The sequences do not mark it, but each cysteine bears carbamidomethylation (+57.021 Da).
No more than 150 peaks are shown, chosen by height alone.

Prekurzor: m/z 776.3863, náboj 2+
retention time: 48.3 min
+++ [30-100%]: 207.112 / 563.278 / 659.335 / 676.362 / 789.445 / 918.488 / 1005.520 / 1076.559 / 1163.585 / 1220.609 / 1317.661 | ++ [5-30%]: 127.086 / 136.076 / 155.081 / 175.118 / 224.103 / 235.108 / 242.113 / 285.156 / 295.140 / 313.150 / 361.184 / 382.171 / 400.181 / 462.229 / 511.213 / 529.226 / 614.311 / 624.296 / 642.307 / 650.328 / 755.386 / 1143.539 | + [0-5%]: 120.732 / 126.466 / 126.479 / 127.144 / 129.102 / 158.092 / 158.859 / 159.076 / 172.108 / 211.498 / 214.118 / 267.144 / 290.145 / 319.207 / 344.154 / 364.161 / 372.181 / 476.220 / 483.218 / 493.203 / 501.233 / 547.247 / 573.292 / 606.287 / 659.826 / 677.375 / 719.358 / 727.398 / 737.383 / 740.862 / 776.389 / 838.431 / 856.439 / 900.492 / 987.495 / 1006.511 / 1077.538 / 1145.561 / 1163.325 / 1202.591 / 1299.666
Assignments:
  175.118 y1 +R
  290.145 y2 +D
  361.184 y3 +A
  462.229 y4 +T
  563.278 y5 +T
  676.362 y6 +L
  789.445 y7 +L
  918.488 y8 +E
  1005.520 y9 +S
  1076.559 y10 +A
  1163.585 y11 +S
  1220.609 y12 +G
  1317.661 y13 +P
  659.335 y13^2+
  740.862 y14^2+ +Y
  235.108 b2 +AY
  547.247 b6
  158.092 y1-NH3
  344.154 y3-NH3
  573.292 y11-H2O^2+
  1202.591 y12-H2O
  650.328 y13-H2O^2+
  207.112 a2
  776.389 precursor^2+
  127.086 int. PG-CO
  155.081 int. PG
  159.076 int. SA
  224.103 int. PGS-H2O
  242.113 int. PGS
  313.150 int. PGSA
  400.181 int. PGSAS
  529.226 int. PGSASE
  136.076 immonium Y
Top hit: AYPGSASELLTTADR, probability 99%
Chemical formula: C66H106N18O25; Theoretical neutral mass: 1550.7577 Da; Precursor mass error: +0.3 ppm; Share of listed intensity explained: 86%; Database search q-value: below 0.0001; From protein: Hypercellular protein HypA (SMACR_06618, A0A8S8ZIF0); Residues: 537-551; Observed mass: 1550.758 Da

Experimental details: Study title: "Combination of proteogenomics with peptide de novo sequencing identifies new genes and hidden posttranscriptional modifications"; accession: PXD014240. The sample originates from Sordaria macrospora. Recorded for this sample: strain: R19027 (wild type); genotype: wild type; genome: PRJNA391581; material: mycelium; time: 7 days; medium: BMM liquid medium; method: trypsin digestion, pH 8. The proteins were cleaved with trypsin.